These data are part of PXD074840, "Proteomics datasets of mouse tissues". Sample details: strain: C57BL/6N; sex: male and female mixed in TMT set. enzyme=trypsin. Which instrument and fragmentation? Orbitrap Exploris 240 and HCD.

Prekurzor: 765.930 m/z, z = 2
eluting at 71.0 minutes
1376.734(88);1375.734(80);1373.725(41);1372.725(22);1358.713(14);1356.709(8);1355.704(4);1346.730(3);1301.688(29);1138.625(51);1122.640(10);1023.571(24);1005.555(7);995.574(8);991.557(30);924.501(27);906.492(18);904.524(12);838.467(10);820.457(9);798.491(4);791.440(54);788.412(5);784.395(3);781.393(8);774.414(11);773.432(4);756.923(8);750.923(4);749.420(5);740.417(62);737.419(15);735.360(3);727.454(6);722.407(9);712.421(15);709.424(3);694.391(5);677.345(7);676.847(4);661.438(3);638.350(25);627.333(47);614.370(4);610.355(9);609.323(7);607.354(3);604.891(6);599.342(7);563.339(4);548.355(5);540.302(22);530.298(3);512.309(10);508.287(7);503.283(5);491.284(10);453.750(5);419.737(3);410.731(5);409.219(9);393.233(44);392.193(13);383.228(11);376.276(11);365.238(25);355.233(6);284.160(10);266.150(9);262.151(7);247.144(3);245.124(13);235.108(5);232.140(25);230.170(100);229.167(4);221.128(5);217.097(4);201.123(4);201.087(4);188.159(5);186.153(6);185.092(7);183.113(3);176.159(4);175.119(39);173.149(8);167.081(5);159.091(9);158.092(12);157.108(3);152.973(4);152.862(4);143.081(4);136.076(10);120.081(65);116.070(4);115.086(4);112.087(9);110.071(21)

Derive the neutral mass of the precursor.
M = (m/z − 1.00728) × 2 = 1529.845 Da.

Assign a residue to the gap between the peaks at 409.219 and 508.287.
Difference 99.068, in line with valine (V) (residue mass 99.068).

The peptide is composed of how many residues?
11 residues.

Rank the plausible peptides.
  [TMT6plex]-YFSLPSVVFSR	secure

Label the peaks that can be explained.
ion	m/z
imm. R-NH3	112.087
imm. F	120.081
imm. Y	136.076
y1-H2O+	157.108
y1-NH3+	158.092
internal PS-H2O	167.081
y1+	175.119
internal SL-H2O	183.113
internal PS	185.092
internal SL	201.123
internal FS-H2O	217.097
tag ion	230.170
internal FS	235.108
y2-NH3+	245.124
internal VF	247.144
y2+	262.151
internal PSV-H2O	266.150
internal PSV	284.160
a1+	365.238
internal PSVV	383.228
y3-NH3+	392.193
b1+	393.233
y3+	409.219
y4+	508.287
a2+	512.309
internal PSVVF	530.298
b2+	540.302
a3+	599.342
y5+	607.354
b3-H2O+	609.323
b3+	627.333
y6+	694.391
a4+	712.421
b4-H2O+	722.407
b4+	740.417
parent-H2O++	756.923
y7-H2O+	773.432
y7-NH3+	774.414
y7+	791.440
y8+	904.524
b6-H2O+	906.492
b6+	924.501
y9+	991.557
a7+	995.574
b7-H2O+	1005.555
b7+	1023.571
b8+	1122.640
y10+	1138.625

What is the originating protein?
UDP-glucuronosyltransferase 1A7 (Ugt1a7, Q6ZQM8), residues 161 to 171.

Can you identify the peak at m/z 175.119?
The peak at m/z 175.119 belongs to y1+, i.e. the last residue (R), charge 1+.